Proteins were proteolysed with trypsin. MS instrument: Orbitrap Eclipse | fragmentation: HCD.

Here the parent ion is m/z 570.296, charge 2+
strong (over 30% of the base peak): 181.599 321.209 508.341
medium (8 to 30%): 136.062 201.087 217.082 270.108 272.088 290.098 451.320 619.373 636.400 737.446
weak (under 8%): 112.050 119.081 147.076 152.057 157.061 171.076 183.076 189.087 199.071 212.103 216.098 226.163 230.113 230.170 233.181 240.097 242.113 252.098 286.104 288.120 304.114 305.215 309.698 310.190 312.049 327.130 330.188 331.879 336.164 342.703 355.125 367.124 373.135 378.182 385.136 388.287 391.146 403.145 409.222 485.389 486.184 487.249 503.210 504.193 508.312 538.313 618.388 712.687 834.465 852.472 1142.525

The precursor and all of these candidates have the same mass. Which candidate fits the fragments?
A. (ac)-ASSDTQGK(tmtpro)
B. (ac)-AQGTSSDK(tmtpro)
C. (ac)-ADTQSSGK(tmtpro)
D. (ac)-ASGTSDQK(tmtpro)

A fits best.

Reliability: 0.99
Labelled peaks: 183.076 is b2-H2O | 189.087 is internal-DT-CO | 199.071 is internal-DT-H2O | 201.087 is b2 | 212.103 is internal-TQ-H2O | 217.082 is internal-DT | 230.113 is internal-TQ | 270.108 is b3-H2O | 272.088 is internal-SSD-H2O | 286.104 is internal-SDT-H2O | 288.120 is b3 | 290.098 is internal-SSD | 304.114 is internal-SDT | 305.215 is tag ion | 385.136 is b4-H2O | 391.146 is internal-SSDT | 403.145 is b4 | 451.320 is y1 | 486.184 is b5-H2O | 504.193 is b5 | 508.341 is y2 | 618.388 is y3-H2O | 619.373 is y3-NH3 | 636.400 is y3 | 737.446 is y4 | 834.465 is y5-H2O | 852.472 is y5